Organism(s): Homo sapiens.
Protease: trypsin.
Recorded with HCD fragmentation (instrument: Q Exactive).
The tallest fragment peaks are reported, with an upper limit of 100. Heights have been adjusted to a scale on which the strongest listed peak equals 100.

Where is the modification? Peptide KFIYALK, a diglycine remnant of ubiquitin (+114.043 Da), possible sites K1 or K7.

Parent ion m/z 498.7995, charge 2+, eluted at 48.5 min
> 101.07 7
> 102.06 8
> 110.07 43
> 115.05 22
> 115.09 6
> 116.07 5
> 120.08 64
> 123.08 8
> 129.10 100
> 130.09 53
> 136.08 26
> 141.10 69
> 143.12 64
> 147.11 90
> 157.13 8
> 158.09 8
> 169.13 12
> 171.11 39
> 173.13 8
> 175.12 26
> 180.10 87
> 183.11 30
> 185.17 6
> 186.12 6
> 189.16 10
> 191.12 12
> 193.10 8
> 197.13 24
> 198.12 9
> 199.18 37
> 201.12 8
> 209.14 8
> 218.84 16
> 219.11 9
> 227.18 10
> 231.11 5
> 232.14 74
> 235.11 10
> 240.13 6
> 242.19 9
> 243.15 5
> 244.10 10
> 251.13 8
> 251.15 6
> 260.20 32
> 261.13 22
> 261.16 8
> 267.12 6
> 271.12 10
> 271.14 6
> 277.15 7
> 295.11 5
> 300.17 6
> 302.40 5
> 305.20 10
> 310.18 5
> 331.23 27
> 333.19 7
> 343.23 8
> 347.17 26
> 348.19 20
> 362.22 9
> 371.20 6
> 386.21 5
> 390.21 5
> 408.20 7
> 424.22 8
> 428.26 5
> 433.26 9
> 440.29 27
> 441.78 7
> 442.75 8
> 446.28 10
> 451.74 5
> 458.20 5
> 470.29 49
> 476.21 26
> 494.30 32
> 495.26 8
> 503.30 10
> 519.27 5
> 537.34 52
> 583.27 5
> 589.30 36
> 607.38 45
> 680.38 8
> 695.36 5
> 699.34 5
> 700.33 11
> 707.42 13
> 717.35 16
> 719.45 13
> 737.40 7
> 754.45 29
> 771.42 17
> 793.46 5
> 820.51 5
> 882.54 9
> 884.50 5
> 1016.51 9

K1 fits y1 at 147.11, y4 at 494.30 and y5 at 607.38; the alternative, K7, fails to. It is on K1, making the peptide K(gg)FIYALK.

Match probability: 0.99
Peak annotations: immonium F = 120.08, y1-H2O = 129.10, y1-NH3 = 130.09, immonium Y = 136.08, y1 = 147.11, y2-H2O = 242.19, y2 = 260.20, y3 = 331.23, internal IYA = 348.19, a2 = 362.22, b2 = 390.21, internal FIY = 424.22, y4 = 494.30, internal FIYA = 495.26, b3 = 503.30, y5 = 607.38, b5 = 737.40, y6 = 754.45